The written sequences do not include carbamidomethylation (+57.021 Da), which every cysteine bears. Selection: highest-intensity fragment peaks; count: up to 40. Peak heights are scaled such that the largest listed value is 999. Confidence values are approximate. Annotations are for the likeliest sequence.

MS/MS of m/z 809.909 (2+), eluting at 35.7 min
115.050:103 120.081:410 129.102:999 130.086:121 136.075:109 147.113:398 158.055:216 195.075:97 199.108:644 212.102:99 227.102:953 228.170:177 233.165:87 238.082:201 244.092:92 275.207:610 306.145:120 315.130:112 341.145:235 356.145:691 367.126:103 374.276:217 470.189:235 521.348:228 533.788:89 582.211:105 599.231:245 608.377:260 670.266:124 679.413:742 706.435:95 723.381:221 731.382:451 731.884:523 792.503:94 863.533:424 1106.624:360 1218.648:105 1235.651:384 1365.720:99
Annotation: 129.102: y1-H2O; 227.102: internal-PE; 679.413: y6; 356.145: internal-PEE; 199.108: internal-PE-CO; 275.207: y2; 731.884: y13 2+ iso1; 731.382: y13 2+; 863.533: y8; 120.081: immonium F; 147.113: y1; 1235.651: y11; 1106.624: y10; 608.377: y5; 599.231: internal-PEENE; 470.189: internal-PEEN; 521.348: y4; 374.276: y3; 158.055: b1; 238.082: b2-NH3; 228.170: internal-VK; 670.266: internal-PEENEA; 130.086: y1-NH3; 306.145: internal-ASF; 315.130: internal-NEA; 367.126: b3-NH3; 792.503: y7; 244.092: internal-EN
Matches:
1) [+43.0058]-NPEENEAIASFVKK	confident, 99%
PTMs: carbamylation on the N-terminus; Monoisotopic mass: 1617.7999 Da; Order not shown by the fragments: P2-E3, N5-E6

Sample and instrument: The sample was sourced from Homo sapiens. Experimental condition: material: lung tissue; clinical group: adjacent non-tumor lung; method: label-free LC-MS/MS, Q Exactive, basic reversed-phase fractionation; fraction: bRPLC fraction 09. Protease for the digest: trypsin. The fragments were produced by HCD.